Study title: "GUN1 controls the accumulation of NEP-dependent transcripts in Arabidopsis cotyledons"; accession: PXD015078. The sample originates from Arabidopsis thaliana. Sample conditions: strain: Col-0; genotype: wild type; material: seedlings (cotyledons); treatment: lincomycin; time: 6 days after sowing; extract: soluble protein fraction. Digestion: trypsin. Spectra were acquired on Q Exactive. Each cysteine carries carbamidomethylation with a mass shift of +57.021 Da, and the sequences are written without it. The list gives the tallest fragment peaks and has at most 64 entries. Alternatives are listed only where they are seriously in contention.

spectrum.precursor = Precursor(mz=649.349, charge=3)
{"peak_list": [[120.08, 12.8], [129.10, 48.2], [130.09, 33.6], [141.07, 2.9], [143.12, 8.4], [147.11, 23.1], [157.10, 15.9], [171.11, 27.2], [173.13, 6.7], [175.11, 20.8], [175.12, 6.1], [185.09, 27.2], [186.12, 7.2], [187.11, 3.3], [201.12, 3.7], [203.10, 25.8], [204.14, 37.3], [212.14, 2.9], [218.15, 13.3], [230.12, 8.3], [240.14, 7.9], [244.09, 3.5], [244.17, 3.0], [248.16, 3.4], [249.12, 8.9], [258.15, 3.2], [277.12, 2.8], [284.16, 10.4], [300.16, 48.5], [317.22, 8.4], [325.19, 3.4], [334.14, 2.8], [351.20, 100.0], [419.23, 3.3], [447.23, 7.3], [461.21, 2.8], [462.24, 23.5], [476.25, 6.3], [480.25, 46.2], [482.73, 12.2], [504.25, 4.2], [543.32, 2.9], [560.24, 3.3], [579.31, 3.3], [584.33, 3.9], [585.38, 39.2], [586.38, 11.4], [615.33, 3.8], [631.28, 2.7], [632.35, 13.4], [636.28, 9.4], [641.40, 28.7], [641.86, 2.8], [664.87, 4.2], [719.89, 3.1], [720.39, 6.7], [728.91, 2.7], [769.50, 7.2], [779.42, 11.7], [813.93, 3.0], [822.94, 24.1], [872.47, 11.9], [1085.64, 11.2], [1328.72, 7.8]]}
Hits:
- TTVSTQNESTQKPVQVAK, probability 0.99
PTMs: none | Formula: C81H140N24O31 | Theoretical neutral mass: 1945.0116 Da | Matched intensity: 39% | Bond coverage: 10 of 17 | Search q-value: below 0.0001 | Precursor neutral mass: 1945.025 Da | Residues the ladder does not order: T5-Q6, N7-E8, S9-Q11, P13-Q15
Peaks accounted for: y1 (147.11), y2 (218.15), y3 (317.22), y6 (641.40), y7 (769.50), y10 (1085.64), y10²⁺ (543.32), y12 (1328.72), y12²⁺ (664.87), y14²⁺ (779.42), y15²⁺ (822.94), y16²⁺ (872.47), b2 (203.10), y1-H2O (129.10), y1-NH3 (130.09), y2-NH3 (201.12), y13-H2O²⁺ (719.89), y13-NH3²⁺ (720.39), y15-H2O²⁺ (813.93), b2-H2O (185.09), b3-H2O (284.16), a2 (175.11), internal-PVQ (325.19)